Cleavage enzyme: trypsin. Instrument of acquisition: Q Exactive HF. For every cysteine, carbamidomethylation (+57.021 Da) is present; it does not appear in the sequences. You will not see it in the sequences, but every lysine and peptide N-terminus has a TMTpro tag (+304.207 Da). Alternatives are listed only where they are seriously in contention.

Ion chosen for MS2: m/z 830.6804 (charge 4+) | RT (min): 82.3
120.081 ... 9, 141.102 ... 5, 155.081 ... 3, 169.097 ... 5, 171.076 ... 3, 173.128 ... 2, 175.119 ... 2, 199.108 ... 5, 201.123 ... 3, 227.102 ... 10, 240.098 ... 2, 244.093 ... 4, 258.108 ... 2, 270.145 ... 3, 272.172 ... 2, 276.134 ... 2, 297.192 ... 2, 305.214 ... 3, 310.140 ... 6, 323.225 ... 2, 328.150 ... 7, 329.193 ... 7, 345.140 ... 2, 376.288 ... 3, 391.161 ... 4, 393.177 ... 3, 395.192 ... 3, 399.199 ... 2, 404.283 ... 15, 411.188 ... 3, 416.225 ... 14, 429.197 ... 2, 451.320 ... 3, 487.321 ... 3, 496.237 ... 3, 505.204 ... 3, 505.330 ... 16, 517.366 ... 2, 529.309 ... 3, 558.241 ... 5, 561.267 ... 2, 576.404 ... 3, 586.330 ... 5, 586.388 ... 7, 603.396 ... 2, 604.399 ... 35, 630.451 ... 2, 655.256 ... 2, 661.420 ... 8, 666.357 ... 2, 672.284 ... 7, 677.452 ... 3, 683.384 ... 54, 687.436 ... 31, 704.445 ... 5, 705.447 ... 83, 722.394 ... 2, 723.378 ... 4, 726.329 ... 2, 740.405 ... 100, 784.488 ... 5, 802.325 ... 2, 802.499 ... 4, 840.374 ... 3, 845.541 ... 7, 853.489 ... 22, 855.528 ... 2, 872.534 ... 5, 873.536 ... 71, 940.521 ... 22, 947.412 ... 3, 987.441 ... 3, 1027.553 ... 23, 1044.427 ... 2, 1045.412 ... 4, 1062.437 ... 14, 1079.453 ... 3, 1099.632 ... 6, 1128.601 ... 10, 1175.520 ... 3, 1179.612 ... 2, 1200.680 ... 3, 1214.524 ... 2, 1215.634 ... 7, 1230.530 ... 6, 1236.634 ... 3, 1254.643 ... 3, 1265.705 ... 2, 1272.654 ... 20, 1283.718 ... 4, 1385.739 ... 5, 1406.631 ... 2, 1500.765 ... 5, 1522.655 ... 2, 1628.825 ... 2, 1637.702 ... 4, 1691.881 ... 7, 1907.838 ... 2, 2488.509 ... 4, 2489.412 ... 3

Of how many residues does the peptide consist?
30 residues in total.

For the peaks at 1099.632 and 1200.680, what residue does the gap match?
A gap of 101.048 fits threonine (T), residue mass 101.048.

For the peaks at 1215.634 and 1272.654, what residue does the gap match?
That is a gap of 57.020, so it matches glycine (G) (residue mass 57.021).

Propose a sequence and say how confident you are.
- VTVTPAPETTENFQDLGSTSSLGPGISGPR - 0.99

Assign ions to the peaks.
mz,ion
120.081,immonium F
141.102,internal PA-CO
155.081,internal GP
169.097,internal PA
173.128,internal TV-CO
175.119,y1
199.108,internal TP
201.123,internal TV
227.102,internal PE
244.093,internal EN
270.145,internal TPA
272.172,y2
276.134,internal FQ
305.214,tag ion
310.140,internal PET-H2O
328.150,internal PET
329.193,y3
345.140,internal TEN
376.288,a1
391.161,internal ENF
395.192,internal PAPE
399.199,y4-NH3
404.283,b1
416.225,y4
429.197,internal PETT
487.321,b2-H2O
496.237,internal PAPET
505.204,internal NFQD
505.330,b2
529.309,y5
558.241,internal PETTE
576.404,a3
586.330,y6
586.388,b3-H2O
604.399,b3
666.357,y7-NH3
672.284,internal PETTEN
677.452,a4
683.384,y7
687.436,b4-H2O
705.447,b4
722.394,y8-H2O
723.378,y8-NH3
740.405,y8
784.488,b5-H2O
802.499,b5
845.541,a6
853.489,y9
855.528,b6-H2O
873.536,b6
940.521,y10
1027.553,y11
1099.632,b8
1128.601,y12
1200.680,b9
1215.634,y13
1254.643,y14-H2O
1272.654,y14
1283.718,b10-H2O
1385.739,y15
1500.765,y16
1628.825,y17
1691.881,b13

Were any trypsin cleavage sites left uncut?
There are none.